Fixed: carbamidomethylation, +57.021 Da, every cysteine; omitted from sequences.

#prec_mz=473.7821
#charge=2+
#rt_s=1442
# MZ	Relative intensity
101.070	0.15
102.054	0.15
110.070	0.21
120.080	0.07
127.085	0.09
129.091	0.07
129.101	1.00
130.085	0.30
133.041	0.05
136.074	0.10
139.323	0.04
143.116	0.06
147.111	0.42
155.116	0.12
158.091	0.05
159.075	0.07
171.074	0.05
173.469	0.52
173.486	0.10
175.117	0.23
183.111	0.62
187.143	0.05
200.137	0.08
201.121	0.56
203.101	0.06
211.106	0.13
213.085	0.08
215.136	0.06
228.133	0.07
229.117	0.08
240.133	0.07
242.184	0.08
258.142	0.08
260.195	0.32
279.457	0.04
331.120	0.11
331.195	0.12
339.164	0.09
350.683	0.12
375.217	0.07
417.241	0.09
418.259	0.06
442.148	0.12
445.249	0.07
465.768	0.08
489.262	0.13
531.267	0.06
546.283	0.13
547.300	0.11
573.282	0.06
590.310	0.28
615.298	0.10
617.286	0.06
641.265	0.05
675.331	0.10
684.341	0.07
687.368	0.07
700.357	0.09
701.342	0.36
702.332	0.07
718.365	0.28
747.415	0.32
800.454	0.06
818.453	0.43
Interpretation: KASLEGTLK
Probability: 99%
Formula: C41H75N11O14; Theoretical neutral mass: 945.5495 Da; Error: +0.2 ppm; Matched intensity: 45%; Bonds covered: 6 of 8; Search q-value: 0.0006; Neutral mass: 945.550 Da; Order not shown by the fragments: S3-L4, G6-T7
Fragment assignments: y1 (147.111) | y2 (260.195) | y4 (418.259) | y5 (547.300) | y7 (747.415) | y8 (818.453) | b2 (200.137) | b7 (687.368) | y1-H2O (129.101) | y1-NH3 (130.085) | y2-H2O (242.184) | y4-NH3^2 (201.121) | b2-NH3 (183.111) | imm. E (102.054)

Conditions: Sample: Labeo rohita. Sample details: material: intestine tissue; treatment: vehicle (PBS injection); time: 48 hours post infection. The digest was prepared with trypsin. These are HCD spectra acquired on Orbitrap Fusion.